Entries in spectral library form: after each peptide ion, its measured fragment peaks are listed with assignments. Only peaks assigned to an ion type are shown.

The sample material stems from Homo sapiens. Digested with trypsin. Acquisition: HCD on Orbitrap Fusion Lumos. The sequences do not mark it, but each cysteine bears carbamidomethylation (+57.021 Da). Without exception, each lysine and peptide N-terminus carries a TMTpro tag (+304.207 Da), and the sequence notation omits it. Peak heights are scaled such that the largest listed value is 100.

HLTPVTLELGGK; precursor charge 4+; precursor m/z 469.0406
169.134 21 int PV-CO
171.113 3 int LG
187.144 9 int LT-CO
197.128 9 int PV
215.139 7 int LT
225.123 2 int LE-H2O
226.164 13 y1++
243.134 4 int LE
254.675 12 y2++
278.183 3 b2++
280.166 53 int TPV-H2O
298.176 17 int TPV
305.215 14 cleaved tag
319.701 11 b3-H2O++
328.707 27 b3++
368.228 4 b4-H2O++
377.233 16 b4++
411.260 4 int LTPV
414.279 4 a1
417.762 3 b5-H2O++
426.767 22 b5++
442.274 25 b1
451.321 30 y1
477.291 19 b6++
508.342 36 y2
524.828 7 b7-H2O++
527.363 2 a2
533.833 4 b7++
540.303 5 int PVTLE
555.358 20 b2
565.364 82 y3
598.354 5 b8++
628.412 4 a3
638.395 11 b3-H2O
656.406 100 b3
678.447 8 y4
852.526 5 b5
935.563 5 b6-H2O
953.573 3 b6
How sure: secure, 99%